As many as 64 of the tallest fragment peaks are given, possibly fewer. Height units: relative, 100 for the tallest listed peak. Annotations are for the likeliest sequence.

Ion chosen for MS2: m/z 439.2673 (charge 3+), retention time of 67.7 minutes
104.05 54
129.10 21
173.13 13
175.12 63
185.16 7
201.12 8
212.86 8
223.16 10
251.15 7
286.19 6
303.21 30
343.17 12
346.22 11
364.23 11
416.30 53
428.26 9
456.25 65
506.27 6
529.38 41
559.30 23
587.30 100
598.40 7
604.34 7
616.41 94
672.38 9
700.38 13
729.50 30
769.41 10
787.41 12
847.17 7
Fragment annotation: 104.05 = immonium M, 173.13 = internal LS-CO, 175.12 = y1, 201.12 = internal LS, 286.19 = y2-NH3, 303.21 = y2, 343.17 = b3, 416.30 = y3, 428.26 = a4, 456.25 = b4, 529.38 = y4, 559.30 = a5, 587.30 = b5, 598.40 = y5-H2O, 616.41 = y5, 672.38 = a6, 700.38 = b6, 729.50 = y6, 787.41 = b7
Candidate: GREIMLSLLKR, 0.99
Elemental formula: C57H106N18O15S
Monoisotopic mass: 1314.7806 Da
Error: -0.4 ppm
Share of listed intensity explained: 86%
Observed mass: 1314.780 Da

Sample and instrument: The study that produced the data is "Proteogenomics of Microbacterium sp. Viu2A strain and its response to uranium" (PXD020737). Source species: Microbacterium sp. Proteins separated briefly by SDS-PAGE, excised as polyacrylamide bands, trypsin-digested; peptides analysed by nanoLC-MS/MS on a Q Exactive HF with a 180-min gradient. Experimental condition: strain: Viu2A. Peptides were produced with trypsin as the protease. Instrument used: Q Exactive HF.